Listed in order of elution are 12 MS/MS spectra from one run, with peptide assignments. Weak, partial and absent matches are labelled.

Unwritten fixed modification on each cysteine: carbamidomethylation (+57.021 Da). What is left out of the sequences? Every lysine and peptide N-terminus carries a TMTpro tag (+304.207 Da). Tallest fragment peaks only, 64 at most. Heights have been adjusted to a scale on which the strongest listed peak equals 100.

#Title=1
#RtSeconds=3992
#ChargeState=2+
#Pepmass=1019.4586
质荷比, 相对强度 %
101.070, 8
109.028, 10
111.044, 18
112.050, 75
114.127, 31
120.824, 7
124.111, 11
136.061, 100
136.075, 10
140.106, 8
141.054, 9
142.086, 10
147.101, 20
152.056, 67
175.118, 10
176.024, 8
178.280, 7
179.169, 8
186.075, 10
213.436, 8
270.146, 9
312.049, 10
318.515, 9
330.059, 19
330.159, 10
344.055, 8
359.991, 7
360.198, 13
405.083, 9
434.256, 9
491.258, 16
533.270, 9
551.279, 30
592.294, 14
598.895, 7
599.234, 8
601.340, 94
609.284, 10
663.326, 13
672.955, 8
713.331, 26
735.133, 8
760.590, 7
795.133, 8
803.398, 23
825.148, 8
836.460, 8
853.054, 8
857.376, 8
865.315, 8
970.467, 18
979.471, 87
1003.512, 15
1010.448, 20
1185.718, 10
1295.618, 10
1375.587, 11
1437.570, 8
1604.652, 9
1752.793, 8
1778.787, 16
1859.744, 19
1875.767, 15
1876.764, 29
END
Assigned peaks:
* 101.070 = Q immonium
* 136.075 = Y immonium
* 175.118 = y1
* 360.198 = y3
* 434.256 = b1
* 601.340 = y5
* 663.326 = b3
* 803.398 = y7
* 970.467 = prec-H3PO4(2+)
* 1003.512 = y9
* 1010.448 = prec-H2O(2+)
* 1375.587 = y11
* 1437.570 = b9
* 1604.652 = y13
Best hit: ENDY[Phospho]ESISDLQQGR - confident

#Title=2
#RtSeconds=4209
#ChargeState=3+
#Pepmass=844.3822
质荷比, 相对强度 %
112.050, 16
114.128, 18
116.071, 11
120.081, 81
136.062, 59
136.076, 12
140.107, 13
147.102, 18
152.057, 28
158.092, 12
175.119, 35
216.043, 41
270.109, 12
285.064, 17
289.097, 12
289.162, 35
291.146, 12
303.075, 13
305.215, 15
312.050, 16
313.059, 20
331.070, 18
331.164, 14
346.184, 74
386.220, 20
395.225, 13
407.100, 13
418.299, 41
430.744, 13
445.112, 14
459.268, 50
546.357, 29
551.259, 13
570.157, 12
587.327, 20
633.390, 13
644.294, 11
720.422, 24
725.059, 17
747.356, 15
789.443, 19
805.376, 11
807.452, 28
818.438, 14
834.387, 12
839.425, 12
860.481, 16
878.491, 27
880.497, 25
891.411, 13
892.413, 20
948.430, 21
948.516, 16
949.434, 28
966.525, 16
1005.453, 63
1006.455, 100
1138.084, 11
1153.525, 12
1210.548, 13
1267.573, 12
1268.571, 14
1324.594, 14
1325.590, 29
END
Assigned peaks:
* 120.081 = F immonium
* 136.076 = Y immonium
* 158.092 = y1-NH3
* 175.119 = y1
* 216.043 = Y(ph) immonium
* 289.097 = int(CQ)
* 289.162 = y3
* 303.075 = int(SY[Phospho]-CO)
* 305.215 = tag ion
* 313.059 = int(SY[Phospho]-H2O)
* 331.070 = int(SY[Phospho])
* 346.184 = y4
* 418.299 = b1
* 445.112 = int(SY[Phospho]GG)
* 459.268 = y5
* 546.357 = b2
* 587.327 = y6
* 633.390 = b3
* 720.422 = b4
* 747.356 = y7
* 789.443 = b5-H2O
* 807.452 = b5
* 834.387 = y8
* 860.481 = b6-H2O
* 878.491 = b6
* 891.411 = y9
* 948.430 = y10
* 1005.453 = y11
Best hit: LQSSSASY[Phospho]GGGFGGGSCQLGGGR - leaning; or LQSSSAS[Phospho]YGGGFGGGSCQLGGGR - doubtful

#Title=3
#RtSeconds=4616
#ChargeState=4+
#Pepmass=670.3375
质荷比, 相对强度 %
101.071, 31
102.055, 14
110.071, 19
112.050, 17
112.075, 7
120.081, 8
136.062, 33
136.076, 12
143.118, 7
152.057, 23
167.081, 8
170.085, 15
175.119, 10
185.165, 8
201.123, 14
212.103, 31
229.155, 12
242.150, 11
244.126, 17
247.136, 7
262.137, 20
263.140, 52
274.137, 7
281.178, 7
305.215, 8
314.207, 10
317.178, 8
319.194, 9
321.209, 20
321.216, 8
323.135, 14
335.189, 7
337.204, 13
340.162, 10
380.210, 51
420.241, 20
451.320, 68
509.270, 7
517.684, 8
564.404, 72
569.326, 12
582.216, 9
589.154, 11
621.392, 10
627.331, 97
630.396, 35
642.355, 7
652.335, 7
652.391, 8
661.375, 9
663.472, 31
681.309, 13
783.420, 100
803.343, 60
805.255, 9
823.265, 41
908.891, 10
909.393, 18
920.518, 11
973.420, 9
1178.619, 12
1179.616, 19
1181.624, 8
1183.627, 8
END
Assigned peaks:
* 101.071 = Q immonium
* 102.055 = E immonium
* 110.071 = H immonium
* 136.076 = Y immonium
* 305.215 = tag ion
* 340.162 = int(PNQ)
* 451.320 = y1
* 509.270 = b6(2+)
* 564.404 = y2
* 569.326 = b2
* 589.154 = int(TY[Phospho]ED)
* 663.472 = y3
* 681.309 = b8(2+)
* 783.420 = b4
* 803.343 = b10(2+)
* 823.265 = int(PHTY[Phospho]ED)
* 908.891 = b12(2+)
* 909.393 = b12(2+) isotope
Best hit: TYVDPHTY[Phospho]EDPNQAVLK - confident

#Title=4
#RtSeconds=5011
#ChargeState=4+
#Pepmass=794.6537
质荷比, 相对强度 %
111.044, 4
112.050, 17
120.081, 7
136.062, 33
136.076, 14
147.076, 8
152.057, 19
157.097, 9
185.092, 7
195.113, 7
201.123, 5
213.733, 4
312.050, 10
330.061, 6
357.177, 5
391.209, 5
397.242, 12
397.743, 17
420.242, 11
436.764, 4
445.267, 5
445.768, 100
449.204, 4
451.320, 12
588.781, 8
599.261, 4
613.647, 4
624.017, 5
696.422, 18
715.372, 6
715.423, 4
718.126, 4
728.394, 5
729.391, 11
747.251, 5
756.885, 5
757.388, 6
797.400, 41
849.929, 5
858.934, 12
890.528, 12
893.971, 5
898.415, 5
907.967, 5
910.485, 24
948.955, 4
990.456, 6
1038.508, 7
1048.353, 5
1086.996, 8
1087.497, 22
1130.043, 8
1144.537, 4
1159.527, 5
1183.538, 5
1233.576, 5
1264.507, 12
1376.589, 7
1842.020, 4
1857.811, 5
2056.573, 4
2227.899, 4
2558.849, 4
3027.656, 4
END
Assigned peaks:
* 136.076 = Y immonium
* 157.097 = int(GV)
* 185.092 = int(PS)
* 195.113 = int(PP)
* 397.242 = y5(2+)
* 420.242 = b1
* 436.764 = y6-H2O(2+)
* 445.768 = y6(2+)
* 451.320 = y1
* 696.422 = y4
* 715.372 = b10(2+)
* 756.885 = b11-H2O(2+)
* 757.388 = b11-H2O(2+) isotope
* 797.400 = b4
* 890.528 = y6
* 907.967 = b14(2+)
* 910.485 = b5
* 1086.996 = b16(2+)
Best hit: DVYDIPPSHTTQGVY[Phospho]DIPPSSAK - leaning; or DVYDIPPSHTT[Phospho]QGVYDIPPSSAK - doubtful

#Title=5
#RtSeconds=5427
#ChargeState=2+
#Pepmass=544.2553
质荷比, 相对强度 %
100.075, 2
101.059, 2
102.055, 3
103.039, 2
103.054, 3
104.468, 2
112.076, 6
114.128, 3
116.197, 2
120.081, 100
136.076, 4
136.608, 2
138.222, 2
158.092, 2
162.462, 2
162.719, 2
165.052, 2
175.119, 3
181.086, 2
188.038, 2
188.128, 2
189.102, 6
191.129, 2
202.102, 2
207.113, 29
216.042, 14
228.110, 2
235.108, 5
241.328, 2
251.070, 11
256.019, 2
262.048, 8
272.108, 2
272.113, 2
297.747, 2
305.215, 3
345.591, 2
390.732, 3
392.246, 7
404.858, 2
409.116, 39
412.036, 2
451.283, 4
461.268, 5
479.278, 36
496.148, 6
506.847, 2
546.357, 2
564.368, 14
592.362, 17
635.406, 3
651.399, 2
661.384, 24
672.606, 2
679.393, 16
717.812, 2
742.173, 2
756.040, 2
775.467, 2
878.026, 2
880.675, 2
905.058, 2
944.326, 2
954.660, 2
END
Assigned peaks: none made
Best hit: none found

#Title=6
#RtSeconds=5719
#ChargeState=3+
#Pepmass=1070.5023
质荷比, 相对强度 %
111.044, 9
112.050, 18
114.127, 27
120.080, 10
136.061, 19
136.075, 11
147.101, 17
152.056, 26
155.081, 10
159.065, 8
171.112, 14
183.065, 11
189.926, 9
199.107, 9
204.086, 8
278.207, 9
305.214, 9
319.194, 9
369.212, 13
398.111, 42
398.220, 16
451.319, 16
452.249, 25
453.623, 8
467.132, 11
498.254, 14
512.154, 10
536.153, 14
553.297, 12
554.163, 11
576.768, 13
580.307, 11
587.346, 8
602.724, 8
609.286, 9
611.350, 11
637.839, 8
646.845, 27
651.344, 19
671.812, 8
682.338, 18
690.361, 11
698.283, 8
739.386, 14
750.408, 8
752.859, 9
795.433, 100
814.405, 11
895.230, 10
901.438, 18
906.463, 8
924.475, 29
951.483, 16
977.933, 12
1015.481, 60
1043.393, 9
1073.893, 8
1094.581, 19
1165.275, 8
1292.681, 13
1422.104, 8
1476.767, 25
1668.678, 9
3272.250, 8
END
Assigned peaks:
* 120.080 = F immonium
* 136.075 = Y immonium
* 155.081 = int(PG)
* 171.112 = int(GL)
* 199.107 = int(PT)
* 305.214 = tag ion
* 369.212 = int(PTGL)
* 398.111 = int(PGY[Phospho])
* 398.220 = y4(2+)
* 451.319 = y1
* 452.249 = b1
* 498.254 = int(PTGLE)
* 512.154 = int(NPGY[Phospho])
* 553.297 = int(PSPTGL)
* 580.307 = b2
* 587.346 = b3-CH4SO
* 611.350 = y2
* 637.839 = y9-H2O(2+)
* 646.845 = y9(2+)
* 651.344 = b3
* 690.361 = y10(2+)
* 750.408 = b4-CH4SO
* 795.433 = y4
* 814.405 = b4
* 901.438 = b5
* 906.463 = y5-H2O
* 924.475 = y5
* 951.483 = b6-CH4SO
* 1015.481 = b6
* 1094.581 = y7
* 1292.681 = y9
* 1476.767 = y11
Best hit: M[Oxidation]QAYSNPGY[Phospho]SSFPSPTGLEPSCK - leaning; or M[Oxidation]QAYSNPGYS[Phospho]SFPSPTGLEPSCK - doubtful; or M[Oxidation]QAYSNPGYSS[Phospho]FPSPTGLEPSCK - doubtful

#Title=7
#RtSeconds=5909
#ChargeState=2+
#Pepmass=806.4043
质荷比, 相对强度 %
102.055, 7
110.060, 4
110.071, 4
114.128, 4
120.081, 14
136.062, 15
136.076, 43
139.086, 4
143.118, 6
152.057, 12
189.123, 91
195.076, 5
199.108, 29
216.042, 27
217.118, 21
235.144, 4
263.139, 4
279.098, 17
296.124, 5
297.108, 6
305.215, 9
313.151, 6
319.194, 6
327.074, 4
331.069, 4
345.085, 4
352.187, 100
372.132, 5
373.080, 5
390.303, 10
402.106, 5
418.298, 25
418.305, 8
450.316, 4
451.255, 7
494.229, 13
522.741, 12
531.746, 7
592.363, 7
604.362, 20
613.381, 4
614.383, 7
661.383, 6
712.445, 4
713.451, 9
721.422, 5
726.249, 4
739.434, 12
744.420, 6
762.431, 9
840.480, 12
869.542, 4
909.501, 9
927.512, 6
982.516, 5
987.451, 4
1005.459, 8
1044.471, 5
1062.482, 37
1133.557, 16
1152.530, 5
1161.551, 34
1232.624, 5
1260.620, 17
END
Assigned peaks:
* 102.055 = E immonium
* 136.076 = Y immonium
* 216.042 = Y(ph) immonium
* 305.215 = tag ion
* 390.303 = a1
* 402.106 = int(GTY[Phospho])
* 418.298 = b1
* 604.362 = b3
* 661.383 = b4
* 744.420 = b5-H2O
* 762.431 = b5
* 987.451 = b6-H2O
* 1005.459 = b6
* 1044.471 = b7-H2O
* 1062.482 = b7
Best hit: IGEGTY[Phospho]GIVYR - fairly confident

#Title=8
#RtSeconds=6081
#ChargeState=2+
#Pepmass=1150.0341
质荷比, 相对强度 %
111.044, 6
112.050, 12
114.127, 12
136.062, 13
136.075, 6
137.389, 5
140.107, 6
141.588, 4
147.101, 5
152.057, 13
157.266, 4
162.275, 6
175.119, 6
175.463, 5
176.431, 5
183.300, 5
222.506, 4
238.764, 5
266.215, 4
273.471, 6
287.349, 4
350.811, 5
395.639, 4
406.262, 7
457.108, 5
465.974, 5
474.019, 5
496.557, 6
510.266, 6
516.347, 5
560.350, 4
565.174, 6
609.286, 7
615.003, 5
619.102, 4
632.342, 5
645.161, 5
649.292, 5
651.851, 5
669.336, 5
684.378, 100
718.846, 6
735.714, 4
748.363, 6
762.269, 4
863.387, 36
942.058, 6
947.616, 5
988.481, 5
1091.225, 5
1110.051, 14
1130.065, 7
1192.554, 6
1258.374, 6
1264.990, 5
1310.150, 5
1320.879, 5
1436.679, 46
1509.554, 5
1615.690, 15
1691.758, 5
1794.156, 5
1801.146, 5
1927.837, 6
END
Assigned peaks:
* 136.075 = Y immonium
* 175.119 = y1
* 406.262 = b1
* 510.266 = int(PNQAV)
* 649.292 = b2
* 684.378 = y6
* 718.846 = y12(2+)
* 748.363 = b3
* 863.387 = b4
* 1192.554 = y10
* 1436.679 = y12
* 1615.690 = b10
Best hit: TY[Phospho]VDPFTYEDPNQAVR - fairly confident

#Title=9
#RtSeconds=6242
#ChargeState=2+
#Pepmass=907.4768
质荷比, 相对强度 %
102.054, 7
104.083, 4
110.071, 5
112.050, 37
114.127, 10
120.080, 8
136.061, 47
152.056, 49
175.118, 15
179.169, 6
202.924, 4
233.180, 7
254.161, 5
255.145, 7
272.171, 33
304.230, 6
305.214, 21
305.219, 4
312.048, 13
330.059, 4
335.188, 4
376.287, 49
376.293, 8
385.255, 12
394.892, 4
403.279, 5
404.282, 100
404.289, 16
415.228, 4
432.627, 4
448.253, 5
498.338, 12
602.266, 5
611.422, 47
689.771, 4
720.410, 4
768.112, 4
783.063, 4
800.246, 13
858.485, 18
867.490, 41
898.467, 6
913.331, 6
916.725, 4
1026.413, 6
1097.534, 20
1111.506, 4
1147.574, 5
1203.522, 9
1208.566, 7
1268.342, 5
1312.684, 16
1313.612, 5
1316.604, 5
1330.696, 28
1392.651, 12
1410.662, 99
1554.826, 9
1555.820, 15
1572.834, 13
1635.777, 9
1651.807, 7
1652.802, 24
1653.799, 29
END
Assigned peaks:
* 102.054 = E immonium
* 175.118 = y1
* 254.161 = y2-H2O
* 255.145 = y2-NH3
* 272.171 = y2
* 305.214 = tag ion
* 376.287 = a1
* 385.255 = y3
* 404.282 = b1
* 498.338 = y4
* 611.422 = y5
* 858.485 = prec-H3PO4(2+)
* 898.467 = prec-H2O(2+)
* 1097.534 = y9
* 1203.522 = b8
* 1208.566 = y10-H2O
* 1313.612 = y11
* 1316.604 = b9
* 1392.651 = y12-H2O
* 1410.662 = y12
Best hit: VPSEGAY[Phospho]DIILPR - confident

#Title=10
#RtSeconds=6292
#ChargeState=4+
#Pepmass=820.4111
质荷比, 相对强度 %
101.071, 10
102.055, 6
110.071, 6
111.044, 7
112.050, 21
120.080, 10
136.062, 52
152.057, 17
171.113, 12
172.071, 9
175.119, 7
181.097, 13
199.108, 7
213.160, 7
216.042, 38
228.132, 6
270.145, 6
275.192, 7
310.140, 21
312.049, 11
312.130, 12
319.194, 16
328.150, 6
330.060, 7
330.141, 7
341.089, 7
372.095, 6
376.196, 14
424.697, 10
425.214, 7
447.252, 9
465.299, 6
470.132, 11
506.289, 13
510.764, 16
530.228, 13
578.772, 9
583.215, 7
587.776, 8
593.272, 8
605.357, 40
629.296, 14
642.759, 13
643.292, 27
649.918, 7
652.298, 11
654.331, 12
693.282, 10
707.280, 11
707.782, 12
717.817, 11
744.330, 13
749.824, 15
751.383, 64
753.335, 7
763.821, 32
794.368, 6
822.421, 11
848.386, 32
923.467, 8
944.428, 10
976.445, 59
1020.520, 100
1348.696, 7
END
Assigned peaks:
* 101.071 = Q immonium
* 102.055 = E immonium
* 110.071 = H immonium
* 175.119 = y1
* 216.042 = Y(ph) immonium
* 270.145 = int(PTA)
* 310.140 = int(PTE-H2O)
* 328.150 = int(PTE)
* 330.141 = int(NGGT)
* 376.196 = y7(2+)
* 506.289 = b2
* 510.764 = y10(2+)
* 530.228 = int(PTEMA)
* 605.357 = b3
* 629.296 = int(PTEMAV)
* 654.331 = y6
* 751.383 = y7
* 822.421 = y8
* 848.386 = b4
* 923.467 = y9
* 976.445 = b5
* 1020.520 = y10
* 1348.696 = y14
Best hit: SNVY[Phospho]QPTEMAVVLNGGTIPTAPPSHTGR - fairly confident

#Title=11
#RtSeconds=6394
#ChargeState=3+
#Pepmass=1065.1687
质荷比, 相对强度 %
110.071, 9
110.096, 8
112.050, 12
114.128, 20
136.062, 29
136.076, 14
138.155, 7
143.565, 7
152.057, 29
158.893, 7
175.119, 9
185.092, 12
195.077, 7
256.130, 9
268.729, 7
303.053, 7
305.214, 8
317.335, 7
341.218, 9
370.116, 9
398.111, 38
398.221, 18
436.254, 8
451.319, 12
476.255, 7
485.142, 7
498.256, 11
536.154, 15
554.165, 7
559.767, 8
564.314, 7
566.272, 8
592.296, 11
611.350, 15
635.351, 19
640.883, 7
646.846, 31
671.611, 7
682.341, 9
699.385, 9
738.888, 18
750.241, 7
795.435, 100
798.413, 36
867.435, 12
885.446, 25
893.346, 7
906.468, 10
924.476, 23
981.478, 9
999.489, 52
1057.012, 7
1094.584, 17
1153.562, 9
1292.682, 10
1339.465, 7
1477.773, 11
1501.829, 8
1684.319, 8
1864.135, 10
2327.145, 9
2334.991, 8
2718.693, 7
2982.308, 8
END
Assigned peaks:
* 136.076 = Y immonium
* 185.092 = int(PS)
* 256.130 = int(PTG)
* 305.214 = tag ion
* 398.111 = int(PGY[Phospho])
* 398.221 = y4(2+)
* 436.254 = b1
* 451.319 = y1
* 485.142 = int(PGY[Phospho]S)
* 498.256 = int(PTGLE)
* 564.314 = b2
* 611.350 = y2
* 635.351 = b3
* 646.846 = y9(2+)
* 738.888 = y11(2+)
* 795.435 = y4
* 798.413 = b4
* 867.435 = b5-H2O
* 885.446 = b5
* 906.468 = y5-H2O
* 924.476 = y5
* 981.478 = b6-H2O
* 999.489 = b6
* 1094.584 = y7
* 1153.562 = b8
* 1292.682 = y9
Best hit: MQAYSNPGY[Phospho]SSFPSPTGLEPSCK - leaning; or MQAYSNPGYS[Phospho]SFPSPTGLEPSCK - doubtful; or MQAYSNPGYSS[Phospho]FPSPTGLEPSCK - doubtful

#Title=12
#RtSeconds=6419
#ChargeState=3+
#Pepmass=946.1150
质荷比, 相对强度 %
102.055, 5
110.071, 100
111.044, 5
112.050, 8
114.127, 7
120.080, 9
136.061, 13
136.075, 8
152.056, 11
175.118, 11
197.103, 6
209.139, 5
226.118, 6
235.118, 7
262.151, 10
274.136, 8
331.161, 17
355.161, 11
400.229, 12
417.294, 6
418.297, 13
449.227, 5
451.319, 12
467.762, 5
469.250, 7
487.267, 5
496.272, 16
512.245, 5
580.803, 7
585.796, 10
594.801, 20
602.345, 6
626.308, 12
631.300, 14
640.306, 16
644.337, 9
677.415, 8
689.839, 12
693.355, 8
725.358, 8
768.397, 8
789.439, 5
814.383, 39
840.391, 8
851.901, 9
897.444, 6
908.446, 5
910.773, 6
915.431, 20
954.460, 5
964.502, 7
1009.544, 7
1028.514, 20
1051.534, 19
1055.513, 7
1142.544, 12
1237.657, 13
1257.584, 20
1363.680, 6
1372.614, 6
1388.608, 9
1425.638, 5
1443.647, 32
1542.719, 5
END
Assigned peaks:
* 102.055 = E immonium
* 175.118 = y1
* 400.229 = y3
* 449.227 = y8-H3PO4(2+)
* 469.250 = y4-H3PO4
* 677.415 = b4
* 768.397 = y7-H3PO4
* 897.444 = y8-H3PO4
* 954.460 = y9-H3PO4
* 1009.544 = b8
* 1237.657 = b10
* 1388.608 = y13-H3PO4
Best hit: ATLSSTSGLDLMSESGEGEIS[Phospho]PQR - fairly confident

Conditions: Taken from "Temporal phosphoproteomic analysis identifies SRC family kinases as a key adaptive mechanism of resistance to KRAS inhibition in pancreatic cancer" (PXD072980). Sample species: Homo sapiens. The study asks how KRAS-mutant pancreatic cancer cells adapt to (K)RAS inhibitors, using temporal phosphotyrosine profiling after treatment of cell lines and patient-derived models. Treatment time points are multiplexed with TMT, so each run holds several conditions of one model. Sample details: material: pancreatic cancer cells. Peptides were generated by digestion with trypsin. Tandem mass spectra were obtained on Orbitrap Exploris 480 by means of HCD fragmentation.